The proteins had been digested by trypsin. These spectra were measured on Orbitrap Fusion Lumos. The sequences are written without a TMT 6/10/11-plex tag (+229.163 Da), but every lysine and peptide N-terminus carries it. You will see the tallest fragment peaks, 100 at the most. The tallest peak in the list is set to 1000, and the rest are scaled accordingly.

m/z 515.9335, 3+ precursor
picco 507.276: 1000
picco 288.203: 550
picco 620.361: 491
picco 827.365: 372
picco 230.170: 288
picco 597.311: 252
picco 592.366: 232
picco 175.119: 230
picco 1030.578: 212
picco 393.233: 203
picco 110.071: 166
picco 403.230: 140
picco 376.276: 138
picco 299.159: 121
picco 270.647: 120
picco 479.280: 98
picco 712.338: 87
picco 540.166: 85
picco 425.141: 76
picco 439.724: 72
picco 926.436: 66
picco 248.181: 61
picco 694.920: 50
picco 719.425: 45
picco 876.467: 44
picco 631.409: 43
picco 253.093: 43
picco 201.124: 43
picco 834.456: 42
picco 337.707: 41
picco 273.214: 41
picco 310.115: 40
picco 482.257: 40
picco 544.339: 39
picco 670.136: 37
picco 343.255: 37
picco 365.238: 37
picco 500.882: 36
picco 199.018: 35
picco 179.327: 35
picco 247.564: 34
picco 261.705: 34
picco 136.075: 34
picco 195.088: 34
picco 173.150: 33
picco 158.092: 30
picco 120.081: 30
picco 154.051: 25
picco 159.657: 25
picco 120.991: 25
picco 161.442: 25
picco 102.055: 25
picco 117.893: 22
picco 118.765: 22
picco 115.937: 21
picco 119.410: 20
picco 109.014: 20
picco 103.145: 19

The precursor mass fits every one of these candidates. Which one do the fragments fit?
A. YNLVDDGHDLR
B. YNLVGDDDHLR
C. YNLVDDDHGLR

The peptide is YNLVDDGHDLR (A).

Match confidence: firm
Peaks accounted for: 110.07 -> imm. H | 136.08 -> imm. Y | 158.09 -> y1-NH3 | 175.12 -> y1 | 195.09 -> internal-GH | 230.17 -> tag ion | 253.09 -> internal-HD | 270.65 -> y4++ | 288.20 -> y2 | 299.16 -> y5++ | 310.12 -> internal-DGH | 365.24 -> a1 | 393.23 -> b1 | 403.23 -> y3 | 425.14 -> internal-DDGH | 479.28 -> a2 | 507.28 -> b2 | 592.37 -> a3 | 597.31 -> y5 | 620.36 -> b3 | 712.34 -> y6 | 719.43 -> b4 | 827.37 -> y7 | 834.46 -> b5 | 926.44 -> y8